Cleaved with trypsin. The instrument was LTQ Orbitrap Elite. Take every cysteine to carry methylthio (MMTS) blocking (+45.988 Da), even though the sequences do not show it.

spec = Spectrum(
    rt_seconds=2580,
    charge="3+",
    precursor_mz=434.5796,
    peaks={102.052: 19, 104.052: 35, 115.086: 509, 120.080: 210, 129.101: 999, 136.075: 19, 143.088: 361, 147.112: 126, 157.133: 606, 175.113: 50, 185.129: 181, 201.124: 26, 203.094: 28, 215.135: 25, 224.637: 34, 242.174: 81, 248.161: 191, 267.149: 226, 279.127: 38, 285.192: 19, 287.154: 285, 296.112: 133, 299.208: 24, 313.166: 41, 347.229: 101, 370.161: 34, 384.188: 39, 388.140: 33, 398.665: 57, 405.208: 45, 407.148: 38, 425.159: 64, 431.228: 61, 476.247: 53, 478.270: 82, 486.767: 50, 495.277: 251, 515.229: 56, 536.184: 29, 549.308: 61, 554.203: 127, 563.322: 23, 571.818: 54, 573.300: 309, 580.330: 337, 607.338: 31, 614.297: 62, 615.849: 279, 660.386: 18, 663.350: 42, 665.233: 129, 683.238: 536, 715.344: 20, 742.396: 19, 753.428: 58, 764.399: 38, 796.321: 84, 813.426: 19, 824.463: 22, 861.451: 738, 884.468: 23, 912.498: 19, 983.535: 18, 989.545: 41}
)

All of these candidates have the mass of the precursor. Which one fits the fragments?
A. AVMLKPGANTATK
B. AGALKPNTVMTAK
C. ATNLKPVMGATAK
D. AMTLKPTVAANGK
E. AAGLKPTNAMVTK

Answer: E, AAGLKPTNAMVTK. Totals of matched b and y ions: 4 for A, 10 for B, 4 for C, 2 for D and 15 for E.

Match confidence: 99%
Fragment assignments: imm M (104.052) | a2+ (115.086) | y1-H2O+ (129.101) | y1+ (147.112) | y2+ (248.161) | int. GLK (299.208) | y3+ (347.229) | int. PTNA (384.188) | y8++ (431.228) | y4+ (478.270) | y9-NH3++ (486.767) | y9++ (495.277) | int. PTNAM (515.229) | y5+ (549.308) | y11-NH3++ (571.818) | y11++ (580.330) | y12-NH3++ (607.338) | int. PTNAMV (614.297) | y12++ (615.849) | y6+ (663.350) | b8+ (753.428) | y7+ (764.399) | b9+ (824.463) | y8+ (861.451) | y9+ (989.545)